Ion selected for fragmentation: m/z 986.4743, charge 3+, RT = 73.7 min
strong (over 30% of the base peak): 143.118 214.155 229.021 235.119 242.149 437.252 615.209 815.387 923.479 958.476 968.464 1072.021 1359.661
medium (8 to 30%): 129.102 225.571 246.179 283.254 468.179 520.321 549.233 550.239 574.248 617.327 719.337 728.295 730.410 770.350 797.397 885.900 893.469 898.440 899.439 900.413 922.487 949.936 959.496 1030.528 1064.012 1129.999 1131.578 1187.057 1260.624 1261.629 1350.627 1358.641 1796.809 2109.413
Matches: {"(cam)-LATDKNDPHLC(cam)DFIETHYLNEQVK": "30%"}
Observed mass: 2956.401 Da
Annotation:
b7+ 815.387
a1+ 143.118
y17++ 1072.021
a2+ 214.155
b2+ 242.149
y7+ 893.469
y22++ 1358.641
y8+ 1030.528
y10+ iso1 1261.629
y1-H2O+ 129.102
y9+ 1131.578
y5+ 617.327
y10+ 1260.624
b12++ 719.337
y6+ 730.410
y2+ 246.179

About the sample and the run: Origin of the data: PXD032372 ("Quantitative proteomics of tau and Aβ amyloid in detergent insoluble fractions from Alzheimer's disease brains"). The sample is from Homo sapiens. Sample conditions: material: frontal cortex; clinical group: Alzheimer's disease. Cleavage enzyme: trypsin. Which instrument and fragmentation? Orbitrap Eclipse and HCD.